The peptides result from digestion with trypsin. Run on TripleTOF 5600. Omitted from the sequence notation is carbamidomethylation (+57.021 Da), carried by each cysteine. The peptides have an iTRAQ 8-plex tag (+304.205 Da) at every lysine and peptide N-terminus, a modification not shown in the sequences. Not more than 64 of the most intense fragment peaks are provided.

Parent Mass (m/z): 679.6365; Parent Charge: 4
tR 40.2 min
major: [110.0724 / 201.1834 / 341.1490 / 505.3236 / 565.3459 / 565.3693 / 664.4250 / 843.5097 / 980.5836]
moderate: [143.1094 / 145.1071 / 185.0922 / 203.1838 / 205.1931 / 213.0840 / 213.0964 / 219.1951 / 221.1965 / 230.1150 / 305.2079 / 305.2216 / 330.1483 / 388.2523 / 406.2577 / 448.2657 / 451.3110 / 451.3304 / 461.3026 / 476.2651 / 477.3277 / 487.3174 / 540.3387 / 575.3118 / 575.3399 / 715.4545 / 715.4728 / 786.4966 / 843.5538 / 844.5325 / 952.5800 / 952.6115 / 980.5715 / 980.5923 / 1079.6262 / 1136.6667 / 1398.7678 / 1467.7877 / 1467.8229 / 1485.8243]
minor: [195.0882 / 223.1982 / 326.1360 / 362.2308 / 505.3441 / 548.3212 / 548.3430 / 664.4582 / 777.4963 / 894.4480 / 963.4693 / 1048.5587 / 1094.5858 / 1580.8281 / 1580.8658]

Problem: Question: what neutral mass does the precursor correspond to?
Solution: A neutral mass of 2714.517 Da follows from (m/z − 1.00728) × 4.

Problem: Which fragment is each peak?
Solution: 451.3110 (y1), 565.3693 (y2), 664.4250 (y3), 777.4963 (y4), 406.2577 (b1), 505.3236 (b2), 715.4728 (b4), 786.4966 (b5), 843.5097 (b6), 980.5836 (b7), 1079.6262 (b8), 540.3387 (b8²⁺), 1136.6667 (b9), 1398.7678 (b11), 1485.8243 (b12), 548.3430 (y2-NH3), 1048.5587 (y17-H2O²⁺), 487.3174 (b2-H2O), 1467.7877 (b12-H2O), 1580.8658 (b13-H2O), 477.3277 (a2), 952.5800 (a7), 185.0922 (internal-PD-CO), 195.0882 (internal-GH), 213.0840 (internal-PD), 110.0724 (immonium H)

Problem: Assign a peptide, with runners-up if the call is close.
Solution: TVPLAGHVGFDSLPDQLVNK, probability 99%

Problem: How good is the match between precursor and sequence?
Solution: The error is -1.8 ppm relative to the theoretical m/z of 679.6377.

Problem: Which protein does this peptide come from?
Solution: Septin-type G domain-containing protein (SEPTIN6, A0ABI7VUJ0), residues 259 to 278.

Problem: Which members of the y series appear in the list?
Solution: y1, y2, y3 and y4.

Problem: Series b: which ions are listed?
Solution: b1, b2, b4, b5, b6, b7, b8, b9, b11 and b12.